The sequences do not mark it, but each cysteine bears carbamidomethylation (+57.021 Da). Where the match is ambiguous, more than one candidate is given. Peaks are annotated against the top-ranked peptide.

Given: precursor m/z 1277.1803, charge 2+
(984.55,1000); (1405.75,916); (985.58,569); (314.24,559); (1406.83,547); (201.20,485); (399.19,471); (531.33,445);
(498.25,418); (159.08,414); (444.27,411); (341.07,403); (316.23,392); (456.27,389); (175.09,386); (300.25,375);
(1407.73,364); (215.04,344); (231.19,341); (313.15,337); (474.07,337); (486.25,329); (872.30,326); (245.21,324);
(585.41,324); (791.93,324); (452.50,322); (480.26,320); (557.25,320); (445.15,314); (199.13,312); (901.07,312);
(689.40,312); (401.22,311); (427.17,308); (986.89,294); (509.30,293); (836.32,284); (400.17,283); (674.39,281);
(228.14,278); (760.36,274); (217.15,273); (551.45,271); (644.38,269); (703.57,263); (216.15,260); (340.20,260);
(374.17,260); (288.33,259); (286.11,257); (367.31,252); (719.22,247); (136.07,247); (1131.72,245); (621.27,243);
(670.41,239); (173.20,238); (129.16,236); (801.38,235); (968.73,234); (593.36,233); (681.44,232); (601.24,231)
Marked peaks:
175.09 → y1
531.33 → y4
984.55 → y9
1405.75 → y13
703.57 → y13++
201.20 → b2
314.24 → b3
427.17 → b4
498.25 → b5
480.26 → b5-H2O
551.45 → b6-H2O
173.20 → a2
286.11 → a3
136.07 → immonium Y
159.08 → immonium W
985.58 → y9 isotope
1406.83 → y13 isotope
Top candidate: TVLLAAGMDYLPPNIPGLGELWGR (confidence 90%)
PTMs: none
Formula: C118H185N29O32S
Monoisotopic mass: 2552.3461 Da
Share of listed intensity explained: 35%
Bond coverage: 8 of 23
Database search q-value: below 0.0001
Source protein: Methyltransferase type 11 (MSMEI_4202, I7GD84)
Location: 103-126
Protein's organism: Mycolicibacterium smegmatis
Neutral mass: 2552.346 Da
Order taken from the database: T1-V2, A6-L11, P12-I15, P16-E20, L21-G23

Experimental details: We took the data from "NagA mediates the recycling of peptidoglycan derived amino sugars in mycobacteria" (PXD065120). organism=Mycolicibacterium smegmatis. The sample: material: whole cells; medium: Middlebrook 7H9; time: mid-exponential phase (OD600 0.8); genotype: wild type. Cleavage enzyme: trypsin. Instrument | Orbitrap Fusion. MS2 resolution: low (0.5 m/z tolerance).